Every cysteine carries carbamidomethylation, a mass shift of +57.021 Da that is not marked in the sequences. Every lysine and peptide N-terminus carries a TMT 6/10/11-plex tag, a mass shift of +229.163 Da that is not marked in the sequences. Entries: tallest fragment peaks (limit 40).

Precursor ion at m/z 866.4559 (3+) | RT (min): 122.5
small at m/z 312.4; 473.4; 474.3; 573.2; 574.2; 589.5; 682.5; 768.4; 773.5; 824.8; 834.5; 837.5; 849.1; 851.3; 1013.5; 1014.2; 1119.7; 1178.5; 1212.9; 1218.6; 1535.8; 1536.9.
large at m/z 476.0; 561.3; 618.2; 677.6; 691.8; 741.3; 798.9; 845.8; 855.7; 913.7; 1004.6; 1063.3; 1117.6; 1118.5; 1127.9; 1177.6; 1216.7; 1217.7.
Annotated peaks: 573.2 y5, 773.5 y7, 1117.6 y10, 1216.7 y11, 824.8 y16²⁺, 312.4 b4²⁺, 476.0 b7²⁺, 561.3 b9²⁺, 1177.6 b10, 589.5 b10²⁺, 618.2 b11²⁺, 691.8 b12²⁺, 741.3 b13²⁺, 798.9 b14²⁺, 855.7 b15²⁺, 1013.5 b18²⁺, 682.5 y12²⁺ or b12-H2O²⁺, 1118.5 b20-H2O²⁺ or b20-NH3²⁺, 1178.5 b10+i
Putative IDs:
- AHANVLDIGGGFVDNDSIVEVAR, probability 99%
Chemical formula: C110[13C]4H182N31[15N]O37
Monoisotopic mass: 2596.3448 Da
Precursor error: +0.4 ppm
Cleavages seen: 11 of 22
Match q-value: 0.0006
Source protein: ornithine decarboxylase (PAPYR_3716, A0ABQ8UPN6)
Position in protein: 225-247
Taxon: Paratrimastix pyriformis
Precursor neutral mass: 2596.346 Da

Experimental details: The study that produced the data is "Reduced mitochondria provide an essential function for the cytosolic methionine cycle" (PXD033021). Species: Paratrimastix pyriformis. Experimental condition: material: cells; tmt channels: differential centrifugation subcellular fractions (LOPIT). The proteins were cleaved with trypsin. Instrument: Orbitrap Fusion; fragmentation: CID. MS2 resolution: low (0.5 m/z tolerance).